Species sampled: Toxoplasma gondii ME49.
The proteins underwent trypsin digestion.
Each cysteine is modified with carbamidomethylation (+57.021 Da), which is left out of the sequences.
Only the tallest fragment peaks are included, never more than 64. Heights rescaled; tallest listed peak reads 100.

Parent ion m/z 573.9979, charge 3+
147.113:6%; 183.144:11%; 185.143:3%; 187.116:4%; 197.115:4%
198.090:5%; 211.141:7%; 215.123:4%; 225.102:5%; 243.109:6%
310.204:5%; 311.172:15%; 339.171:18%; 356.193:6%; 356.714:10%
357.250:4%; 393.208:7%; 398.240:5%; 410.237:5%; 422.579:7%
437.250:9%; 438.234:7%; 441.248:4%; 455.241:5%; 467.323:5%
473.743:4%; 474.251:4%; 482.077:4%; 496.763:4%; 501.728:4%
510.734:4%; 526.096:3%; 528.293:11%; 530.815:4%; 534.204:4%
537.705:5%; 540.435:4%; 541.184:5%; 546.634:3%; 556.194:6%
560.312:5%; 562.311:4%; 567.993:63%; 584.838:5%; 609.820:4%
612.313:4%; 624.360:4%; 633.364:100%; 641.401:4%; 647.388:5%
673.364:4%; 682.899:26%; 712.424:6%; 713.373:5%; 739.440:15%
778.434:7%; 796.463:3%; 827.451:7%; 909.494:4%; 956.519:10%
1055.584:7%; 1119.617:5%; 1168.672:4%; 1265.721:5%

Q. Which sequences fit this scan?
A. QNIVPIVEDARQPLK, 99%

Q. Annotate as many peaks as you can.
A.
ion	m/z
y11^2+	633.364
precursor-H2O^3+	567.993
y12^2+	682.899
b3-NH3	339.171
y13^2+	739.440
y9^2+	528.293
y8	956.519
b4-H2O	437.250
b14-H2O^2+	778.434
b4-NH3	438.234
y9	1055.584
b3	356.193
y1	147.113
b2	243.109
b6-H2O	647.388
y11	1265.721
y10^2+	584.838
b12-H2O^2+	673.364
y3	357.250
y11-H2O^2+	624.360
y10	1168.672
y14^2+	796.463

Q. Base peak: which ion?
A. The ion y11^2+ accounts for m/z 633.364: the last 11 residues (PIVEDARQPLK), charge 2+.

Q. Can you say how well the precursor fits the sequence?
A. Referenced to the computed m/z of 573.9966, the error is +2.3 ppm.

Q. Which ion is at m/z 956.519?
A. m/z 956.519 is y8: the last 8 residues (EDARQPLK), charge 1+.